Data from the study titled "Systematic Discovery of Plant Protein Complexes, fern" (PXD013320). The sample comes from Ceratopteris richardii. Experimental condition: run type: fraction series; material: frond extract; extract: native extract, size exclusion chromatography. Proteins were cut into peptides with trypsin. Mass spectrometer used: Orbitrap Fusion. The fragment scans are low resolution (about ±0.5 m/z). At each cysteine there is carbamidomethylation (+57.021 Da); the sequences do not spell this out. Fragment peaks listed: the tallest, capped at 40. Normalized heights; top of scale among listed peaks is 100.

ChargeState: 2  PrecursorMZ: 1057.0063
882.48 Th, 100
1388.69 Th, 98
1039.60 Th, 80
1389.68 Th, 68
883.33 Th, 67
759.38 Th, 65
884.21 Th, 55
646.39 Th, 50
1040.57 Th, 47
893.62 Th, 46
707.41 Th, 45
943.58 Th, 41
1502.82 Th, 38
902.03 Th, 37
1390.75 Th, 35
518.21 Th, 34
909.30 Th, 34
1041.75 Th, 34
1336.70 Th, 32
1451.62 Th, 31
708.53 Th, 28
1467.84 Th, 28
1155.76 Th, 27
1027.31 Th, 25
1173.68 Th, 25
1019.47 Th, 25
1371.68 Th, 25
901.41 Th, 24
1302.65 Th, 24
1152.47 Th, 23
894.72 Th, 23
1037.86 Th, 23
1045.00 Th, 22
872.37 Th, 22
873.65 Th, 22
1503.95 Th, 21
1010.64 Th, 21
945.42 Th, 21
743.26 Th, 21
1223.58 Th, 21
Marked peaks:
  518.21 y4
  646.39 y5
  707.41 b6-H2O
  759.38 y6
  872.37 y7
  943.58 y8
  1152.47 b10-H2O
  1223.58 b11-H2O
  1371.68 y12-NH3
  1388.69 y12
  1389.68 y12 M+1
  1467.84 b13
Putative peptide: EPQEQLSENDALIQDQQK - high
Formula: C87H141N25O36
Matched intensity: 34%
Species: Ceratopteris richardii
Neutral mass: 2111.998 Da